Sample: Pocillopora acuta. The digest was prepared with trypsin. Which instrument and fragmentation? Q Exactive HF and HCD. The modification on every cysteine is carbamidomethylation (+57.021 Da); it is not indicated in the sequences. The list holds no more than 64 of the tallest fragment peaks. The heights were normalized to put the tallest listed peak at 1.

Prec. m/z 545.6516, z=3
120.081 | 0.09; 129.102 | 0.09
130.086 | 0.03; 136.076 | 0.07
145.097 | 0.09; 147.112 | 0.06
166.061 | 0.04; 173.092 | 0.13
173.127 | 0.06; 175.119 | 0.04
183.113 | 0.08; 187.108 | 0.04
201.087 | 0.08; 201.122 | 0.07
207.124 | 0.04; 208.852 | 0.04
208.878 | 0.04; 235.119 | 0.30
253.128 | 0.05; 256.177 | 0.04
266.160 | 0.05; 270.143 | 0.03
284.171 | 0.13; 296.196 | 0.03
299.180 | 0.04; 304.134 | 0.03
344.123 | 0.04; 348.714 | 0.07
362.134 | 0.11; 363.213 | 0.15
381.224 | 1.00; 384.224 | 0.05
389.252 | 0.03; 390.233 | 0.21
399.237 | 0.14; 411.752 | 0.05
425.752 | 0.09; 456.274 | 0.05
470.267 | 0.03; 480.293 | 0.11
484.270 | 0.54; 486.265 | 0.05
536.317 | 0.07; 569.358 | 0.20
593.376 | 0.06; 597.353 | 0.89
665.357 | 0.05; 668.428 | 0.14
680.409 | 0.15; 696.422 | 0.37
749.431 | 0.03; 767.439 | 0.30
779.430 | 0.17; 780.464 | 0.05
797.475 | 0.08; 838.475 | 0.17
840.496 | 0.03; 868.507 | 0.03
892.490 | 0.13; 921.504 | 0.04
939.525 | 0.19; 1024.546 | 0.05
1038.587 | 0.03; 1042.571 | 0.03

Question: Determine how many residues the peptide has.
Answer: 15 residues.

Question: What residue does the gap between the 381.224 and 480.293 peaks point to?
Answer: For a gap of 99.069, the match is valine (V), with residue mass 99.068.

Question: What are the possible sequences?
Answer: RVPMIVTASSLVPHK (confident)

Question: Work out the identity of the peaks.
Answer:
- 381.224: y3
- 597.353: b5
- 484.270: b4
- 696.422: b6
- 235.119: internal PH
- 767.439: y7
- 390.233: b7-H2O(2+)
- 569.358: a5
- 939.525: y9
- 838.475: y8
- 363.213: y3-H2O
- 680.409: y6
- 668.428: a6
- 399.237: b7(2+)
- 284.171: y2
- 173.092: internal TA
- 480.293: y4
- 120.081: b2-NH3(2+)
- 145.097: internal TA-CO
- 129.102: y1-H2O
- 425.752: b8-H2O(2+)
- 797.475: b7
- 183.113: internal VT-H2O
- 348.714: b6(2+)
- 201.122: internal VT
- 147.112: y1
- 173.127: internal VT-CO
- 593.376: y5
- 266.160: y2-H2O
- 456.274: a4
- 384.224: y7(2+)
- 256.177: b2
- 299.180: b5(2+)
- 207.124: internal PH-CO
- 1038.587: y10
- 749.431: y7-H2O
- 130.086: y1-NH3
- 868.507: b8
- 1042.571: b10
- 470.267: y9(2+)

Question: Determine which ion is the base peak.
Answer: m/z 381.224 corresponds to y3, i.e. the last 3 residues (PHK), charge 1+.

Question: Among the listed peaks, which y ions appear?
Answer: y1, y2, y3, y4, y5, y6, y7, y8, y9 and y10.